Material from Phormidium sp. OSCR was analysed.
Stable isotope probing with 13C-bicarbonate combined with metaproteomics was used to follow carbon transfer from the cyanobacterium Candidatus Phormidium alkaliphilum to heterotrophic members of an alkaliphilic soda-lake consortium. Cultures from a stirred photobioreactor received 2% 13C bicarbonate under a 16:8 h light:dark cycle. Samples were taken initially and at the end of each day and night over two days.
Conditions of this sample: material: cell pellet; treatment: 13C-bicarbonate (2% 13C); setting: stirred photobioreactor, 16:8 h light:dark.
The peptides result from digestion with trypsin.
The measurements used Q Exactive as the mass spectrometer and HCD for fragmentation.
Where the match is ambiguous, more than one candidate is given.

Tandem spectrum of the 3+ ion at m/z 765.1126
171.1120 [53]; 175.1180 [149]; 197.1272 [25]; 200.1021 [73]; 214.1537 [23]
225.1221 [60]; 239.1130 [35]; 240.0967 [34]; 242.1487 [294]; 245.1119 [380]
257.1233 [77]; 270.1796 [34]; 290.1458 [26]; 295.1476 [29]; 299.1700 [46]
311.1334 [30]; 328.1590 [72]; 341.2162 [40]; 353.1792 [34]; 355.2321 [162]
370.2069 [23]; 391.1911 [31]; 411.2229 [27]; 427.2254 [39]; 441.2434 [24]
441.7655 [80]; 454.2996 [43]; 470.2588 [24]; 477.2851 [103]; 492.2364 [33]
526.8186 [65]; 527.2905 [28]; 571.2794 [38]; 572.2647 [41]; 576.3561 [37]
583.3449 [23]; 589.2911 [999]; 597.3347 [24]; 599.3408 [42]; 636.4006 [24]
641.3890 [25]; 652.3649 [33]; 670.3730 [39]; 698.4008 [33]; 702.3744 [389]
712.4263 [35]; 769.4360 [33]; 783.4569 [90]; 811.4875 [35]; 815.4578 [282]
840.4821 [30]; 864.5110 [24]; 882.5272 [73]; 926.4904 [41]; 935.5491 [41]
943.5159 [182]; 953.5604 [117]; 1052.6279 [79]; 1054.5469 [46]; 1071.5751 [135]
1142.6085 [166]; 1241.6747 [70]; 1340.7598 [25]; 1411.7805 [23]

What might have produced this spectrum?
IQLVESLVAVVAQQLLPTTDR
Chance of being right: 99%

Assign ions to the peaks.
171.1120 is int. VA | 175.1180 is y1 | 200.1021 is int. AQ | 214.1537 is a2 | 225.1221 is b2-NH3 | 242.1487 is b2 | 257.1233 is int. QQ | 270.1796 is int. VAV | 290.1458 is y2 | 295.1476 is y5++ | 299.1700 is int. VAQ | 328.1590 is int. AQQ | 341.2162 is int. QLV | 355.2321 is b3 | 370.2069 is int. QQL | 391.1911 is y3 | 427.2254 is int. VAQQ | 441.2434 is int. AQQL | 454.2996 is b4 | 470.2588 is int. QLVE | 492.2364 is y4 | 527.2905 is y9-H2O++ | 571.2794 is y5-H2O | 572.2647 is y5-NH3 | 583.3449 is b5 | 589.2911 is y5 | 652.3649 is b6-H2O | 670.3730 is b6 | 702.3744 is y6 | 783.4569 is b7 | 815.4578 is y7 | 864.5110 is b8-H2O | 882.5272 is b8 | 926.4904 is y8-NH3 | 935.5491 is b9-H2O | 943.5159 is y8 | 953.5604 is b9 | 1052.6279 is b10 | 1054.5469 is y9-NH3 | 1071.5751 is y9 | 1142.6085 is y10 | 1241.6747 is y11 | 1411.7805 is y13

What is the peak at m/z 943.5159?
Assignment for m/z 943.5159: y8, i.e. the last 8 residues (QLLPTTDR), charge 1+.

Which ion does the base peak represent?
Ion y5 is the peak at m/z 589.2911: the last 5 residues (PTTDR), charge 1+.

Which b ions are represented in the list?
b2, b3, b4, b5, b6, b7, b8, b9 and b10.